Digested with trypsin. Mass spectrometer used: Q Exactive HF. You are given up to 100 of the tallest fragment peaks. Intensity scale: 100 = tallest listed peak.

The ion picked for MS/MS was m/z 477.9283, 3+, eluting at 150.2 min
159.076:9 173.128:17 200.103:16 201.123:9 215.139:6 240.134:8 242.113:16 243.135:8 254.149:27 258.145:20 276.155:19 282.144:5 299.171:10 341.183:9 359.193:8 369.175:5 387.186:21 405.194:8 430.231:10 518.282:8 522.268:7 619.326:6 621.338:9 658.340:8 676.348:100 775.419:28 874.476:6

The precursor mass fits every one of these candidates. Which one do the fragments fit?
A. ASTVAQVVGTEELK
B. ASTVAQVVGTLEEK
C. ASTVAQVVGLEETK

B fits best. Matched b and y fragment ions: 8 for A, 10 for B and 7 for C.

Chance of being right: 0.99
Fragment ions: b(2)+ at 159.076, int TV-CO at 173.128, int AQ at 200.103, int TV at 201.123, int TL at 215.139, b(3)-H2O+ at 242.113, int LE at 243.135, y(2)-H2O+ at 258.145, y(2)+ at 276.155, int VAQ at 299.171, b(4)-H2O+ at 341.183, b(4)+ at 359.193, y(3)-H2O+ at 387.186, y(3)+ at 405.194, b(5)+ at 430.231, y(4)+ at 518.282, y(5)+ at 619.326, y(6)-H2O+ at 658.340, y(6)+ at 676.348, y(7)+ at 775.419, y(8)+ at 874.476